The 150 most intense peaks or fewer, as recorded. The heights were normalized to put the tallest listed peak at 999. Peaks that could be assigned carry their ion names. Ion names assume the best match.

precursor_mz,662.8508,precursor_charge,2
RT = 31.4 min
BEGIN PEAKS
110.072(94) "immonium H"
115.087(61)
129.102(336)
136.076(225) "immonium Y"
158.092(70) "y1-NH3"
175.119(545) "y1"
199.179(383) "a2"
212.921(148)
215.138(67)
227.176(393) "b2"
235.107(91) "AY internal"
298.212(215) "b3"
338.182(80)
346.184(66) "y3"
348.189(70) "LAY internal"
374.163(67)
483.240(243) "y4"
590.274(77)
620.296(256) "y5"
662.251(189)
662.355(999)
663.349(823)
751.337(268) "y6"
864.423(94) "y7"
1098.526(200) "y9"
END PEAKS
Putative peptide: LLAYLMHHNGR
Assignment confidence: 0.99
PTMs: none
Chemical formula: C59H93N19O14S
Monoisotopic mass: 1323.6870 Da
Error: +0.0 ppm
Bond coverage: 8 of 10
Order not fixed by the main ion series: N9-G10

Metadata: Species of origin: Hyphomicrobium sp. MC8b. The sample: strain: MC8b; material: cells; medium: mineral minimal medium; time: exponential phase; genome: PRJEB40967. Proteolysis was carried out with trypsin. The mass spectrometer was Q Exactive HF.